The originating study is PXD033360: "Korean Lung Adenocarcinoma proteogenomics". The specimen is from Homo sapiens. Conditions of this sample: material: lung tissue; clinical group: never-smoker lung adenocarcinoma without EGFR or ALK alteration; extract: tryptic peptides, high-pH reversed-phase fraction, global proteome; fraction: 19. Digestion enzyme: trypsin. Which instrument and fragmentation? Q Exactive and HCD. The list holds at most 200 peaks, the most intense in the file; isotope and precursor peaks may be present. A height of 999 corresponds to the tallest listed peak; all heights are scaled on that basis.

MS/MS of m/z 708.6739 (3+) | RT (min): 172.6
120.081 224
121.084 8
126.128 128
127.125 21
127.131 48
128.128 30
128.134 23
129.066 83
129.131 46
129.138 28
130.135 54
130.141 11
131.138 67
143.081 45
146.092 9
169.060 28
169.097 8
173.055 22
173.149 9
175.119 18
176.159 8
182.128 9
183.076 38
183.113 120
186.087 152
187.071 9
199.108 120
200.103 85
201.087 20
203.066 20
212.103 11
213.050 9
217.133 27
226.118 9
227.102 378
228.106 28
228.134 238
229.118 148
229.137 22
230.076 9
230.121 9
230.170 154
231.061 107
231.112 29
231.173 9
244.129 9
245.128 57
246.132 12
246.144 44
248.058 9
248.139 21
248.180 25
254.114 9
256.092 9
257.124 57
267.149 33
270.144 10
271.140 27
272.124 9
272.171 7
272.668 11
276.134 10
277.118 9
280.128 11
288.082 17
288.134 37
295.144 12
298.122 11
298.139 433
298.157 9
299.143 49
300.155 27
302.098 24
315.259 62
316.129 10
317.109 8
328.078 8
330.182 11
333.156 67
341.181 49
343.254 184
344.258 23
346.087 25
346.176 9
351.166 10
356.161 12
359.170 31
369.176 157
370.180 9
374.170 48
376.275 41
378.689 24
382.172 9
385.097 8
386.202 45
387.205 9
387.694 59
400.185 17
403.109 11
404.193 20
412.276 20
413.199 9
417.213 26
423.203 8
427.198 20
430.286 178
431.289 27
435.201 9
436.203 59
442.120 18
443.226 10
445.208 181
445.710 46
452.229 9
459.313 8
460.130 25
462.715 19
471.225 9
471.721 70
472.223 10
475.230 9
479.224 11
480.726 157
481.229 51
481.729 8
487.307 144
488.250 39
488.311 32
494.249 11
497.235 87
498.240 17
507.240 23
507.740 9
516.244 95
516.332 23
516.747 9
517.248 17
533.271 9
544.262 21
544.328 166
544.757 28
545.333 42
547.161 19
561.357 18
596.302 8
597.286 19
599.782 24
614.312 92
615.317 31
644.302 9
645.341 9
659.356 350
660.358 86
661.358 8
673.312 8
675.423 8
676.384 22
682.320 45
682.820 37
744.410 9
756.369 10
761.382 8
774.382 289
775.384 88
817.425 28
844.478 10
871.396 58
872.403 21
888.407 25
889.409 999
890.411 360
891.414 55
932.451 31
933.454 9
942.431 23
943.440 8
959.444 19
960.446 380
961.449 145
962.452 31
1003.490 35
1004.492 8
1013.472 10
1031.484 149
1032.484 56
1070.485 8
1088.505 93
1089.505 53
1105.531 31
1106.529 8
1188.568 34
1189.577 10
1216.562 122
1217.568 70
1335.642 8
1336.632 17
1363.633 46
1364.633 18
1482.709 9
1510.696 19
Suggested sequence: (tmt)-LSGGDDDAAGQFFPEAAQV
Match confidence: very strong
Elemental formula: C90[13C]4H139N22[15N]O33; Theoretical neutral mass: 2123.0010 Da; Mass error: -0.5 ppm; Bonds covered: 14 of 18; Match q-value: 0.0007; Protein match: Annexin A6 (ANXA6, P08133); Organism: Homo sapiens; Observed mass: 2123.000 Da
Peak labels: Imm-F = 120.081; Imm-F+i = 121.084; reporter = 126.128; reporter = 127.125; reporter = 127.131; reporter = 128.128; reporter = 128.134; AG internal = 129.066; reporter = 129.131; reporter = 129.138; reporter = 130.135; reporter = 130.141; reporter = 131.138; AA internal = 143.081; GD internal = 173.055; EA-H2O internal = 183.076; GQ internal = 186.087; DA internal = 187.071; PE-CO internal = 199.108; AQ internal = 200.103; EA internal = 201.087; DD-CO internal = 203.066; FP-CO internal = 217.133; PE internal = 227.102; PE internal+i = 228.106; y2-H2O = 228.134; y2-NH3 = 229.118; y2-H2O+i = 229.137; GGD internal = 230.076; y2-NH3+i = 230.121; intact tag = 230.170; DD internal = 231.061; intact tag+i = 231.173; FP internal = 245.128; FP internal+i = 246.132; y2 = 246.144; QF-CO internal = 248.139; EAA-H2O internal = 254.114; AGQ internal = 257.124; FF-CO internal = 267.149; AAQ internal = 271.140; EAA internal = 272.124; QF internal = 276.134; PEA-H2O internal = 280.128; GDD internal = 288.082; FF internal = 295.144; PEA internal = 298.139; PEA internal+i = 299.143; y3-NH3 = 300.155; DDA internal = 302.098; a1 = 315.259; SGGD internal = 317.109; GQF internal = 333.156; b1 = 343.254; b1+i = 344.258; DDD internal = 346.087; FPE-H2O internal = 356.161; PEAA internal = 369.176; PEAA internal+i = 370.180; FPE internal = 374.170; EAAQ internal = 400.185; GDDD internal = 403.109; AGQF internal = 404.193; b2-H2O = 412.276; QFF internal = 423.203; b2 = 430.286; b2+i = 431.289; FPEA internal = 445.208; a3 = 459.313; b3 = 487.307; b3+i = 488.311; PEAAQ internal = 497.235; PEAAQ internal+i = 498.240; a4 = 516.332; b4 = 544.328; b4+i = 545.333; y6-H2O = 596.302; y6-NH3 = 597.286; y6 = 614.312; y6+i = 615.317; b5 = 659.356; b5+i = 660.358; b5+2i = 661.358; b6-H2O = 756.369; y7 = 761.382; b6 = 774.382; b6+i = 775.384; b7-H2O = 871.396; b7-H2O+i = 872.403; b7 = 889.409; b7+i = 890.411; b7+2i = 891.414; a8 = 932.451; a8+i = 933.454; b8-H2O = 942.431; b8-H2O+i = 943.440; b8 = 960.446; b8+i = 961.449; b8+2i = 962.452; a9 = 1003.490; a9+i = 1004.492; b9-H2O = 1013.472; b9 = 1031.484; b9+i = 1032.484; b10-H2O = 1070.485; b10 = 1088.505; b10+i = 1089.505; a11 = 1188.568; a11+i = 1189.577; b11 = 1216.562; b11+i = 1217.568; a12 = 1335.642; b12 = 1363.633; b12+i = 1364.633; a13 = 1482.709; b13 = 1510.696